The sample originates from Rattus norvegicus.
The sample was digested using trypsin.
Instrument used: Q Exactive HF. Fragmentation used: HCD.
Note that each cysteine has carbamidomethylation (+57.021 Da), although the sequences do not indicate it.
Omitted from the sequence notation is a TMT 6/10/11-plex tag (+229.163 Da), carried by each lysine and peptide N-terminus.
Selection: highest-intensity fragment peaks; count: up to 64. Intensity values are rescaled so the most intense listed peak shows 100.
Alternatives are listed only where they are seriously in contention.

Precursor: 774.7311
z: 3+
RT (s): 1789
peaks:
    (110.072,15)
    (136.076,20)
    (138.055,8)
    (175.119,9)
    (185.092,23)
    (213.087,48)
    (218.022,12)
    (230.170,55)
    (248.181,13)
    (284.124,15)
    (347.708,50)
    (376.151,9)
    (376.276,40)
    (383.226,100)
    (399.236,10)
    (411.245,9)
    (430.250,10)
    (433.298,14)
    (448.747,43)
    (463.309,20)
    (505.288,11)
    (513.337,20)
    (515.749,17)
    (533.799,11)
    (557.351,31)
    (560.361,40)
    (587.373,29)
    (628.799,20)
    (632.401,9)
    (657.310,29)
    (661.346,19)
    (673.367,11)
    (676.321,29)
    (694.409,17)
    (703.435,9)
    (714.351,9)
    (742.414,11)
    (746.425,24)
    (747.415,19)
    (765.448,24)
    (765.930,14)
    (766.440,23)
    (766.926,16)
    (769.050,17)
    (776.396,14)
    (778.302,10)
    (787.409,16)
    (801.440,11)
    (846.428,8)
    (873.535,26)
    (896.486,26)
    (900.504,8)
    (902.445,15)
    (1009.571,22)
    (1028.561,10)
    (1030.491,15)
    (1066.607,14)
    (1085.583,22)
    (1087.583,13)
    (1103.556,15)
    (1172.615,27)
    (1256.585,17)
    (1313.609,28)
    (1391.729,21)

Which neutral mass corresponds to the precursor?
2321.171 Da, obtained as 3 × (m/z − 1.00728).

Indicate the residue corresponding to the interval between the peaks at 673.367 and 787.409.
The gap is 114.042, which matches asparagine (N), residue mass 114.043.

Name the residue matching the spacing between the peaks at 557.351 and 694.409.
That is a gap of 137.058, so it matches histidine (H) (residue mass 137.059).

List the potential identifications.
* VLDHAMIGPEGADNCHK [99%]

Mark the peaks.
110.072 -> immonium H, 230.170 -> cleaved tag, 284.124 -> internal GPE, 347.708 -> b_4²⁺, 376.276 -> y_1, 383.226 -> b_5²⁺, 448.747 -> b_6²⁺, 505.288 -> b_7²⁺, 513.337 -> y_2, 515.749 -> y_7²⁺, 533.799 -> b_8²⁺, 557.351 -> b_3, 628.799 -> y_9²⁺, 657.310 -> y_10²⁺, 673.367 -> y_3, 694.409 -> b_4, 765.448 -> b_5, 769.050 -> precursor-NH3³⁺, 787.409 -> y_4, 896.486 -> b_6, 1009.571 -> b_7, 1030.491 -> y_7, 1256.585 -> y_9, 1313.609 -> y_10

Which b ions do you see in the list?
b3, b4, b5, b6, b7 and b8.

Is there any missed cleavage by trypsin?
No site was missed.

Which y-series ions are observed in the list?
y1, y2, y3, y4, y7, y9 and y10.